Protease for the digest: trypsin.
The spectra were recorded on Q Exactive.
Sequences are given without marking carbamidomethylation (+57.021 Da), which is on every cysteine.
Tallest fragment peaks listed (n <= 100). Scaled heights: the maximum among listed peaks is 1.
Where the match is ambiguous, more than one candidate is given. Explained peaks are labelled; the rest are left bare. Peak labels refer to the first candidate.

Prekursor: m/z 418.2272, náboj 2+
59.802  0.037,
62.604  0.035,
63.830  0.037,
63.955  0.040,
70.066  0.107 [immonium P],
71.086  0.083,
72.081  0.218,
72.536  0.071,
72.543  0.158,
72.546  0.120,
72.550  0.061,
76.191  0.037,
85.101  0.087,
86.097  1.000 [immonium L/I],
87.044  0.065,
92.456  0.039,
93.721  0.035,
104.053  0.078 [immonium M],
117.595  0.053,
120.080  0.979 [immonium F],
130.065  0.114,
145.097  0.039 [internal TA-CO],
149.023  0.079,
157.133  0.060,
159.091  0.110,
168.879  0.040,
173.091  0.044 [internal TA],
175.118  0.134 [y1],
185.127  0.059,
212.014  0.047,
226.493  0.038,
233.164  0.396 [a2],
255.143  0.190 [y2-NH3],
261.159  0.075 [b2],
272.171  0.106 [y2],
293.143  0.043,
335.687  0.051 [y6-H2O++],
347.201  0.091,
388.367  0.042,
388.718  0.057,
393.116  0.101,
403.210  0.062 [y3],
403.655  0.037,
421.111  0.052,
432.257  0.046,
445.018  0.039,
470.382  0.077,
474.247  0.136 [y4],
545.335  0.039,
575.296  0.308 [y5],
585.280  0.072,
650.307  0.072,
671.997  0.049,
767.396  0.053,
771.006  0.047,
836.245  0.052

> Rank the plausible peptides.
{"FLTAMPR": "99%"}

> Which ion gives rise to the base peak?
The peak at m/z 86.097 belongs to immonium L/I, i.e. the immonium ion of leucine or isoleucine.

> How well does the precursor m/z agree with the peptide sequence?
Error in ppm: -2.8 (calculated m/z 418.2284).

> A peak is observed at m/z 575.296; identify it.
The peak at m/z 575.296 is assigned to y5, which represents the last 5 residues (TAMPR), charge 1+.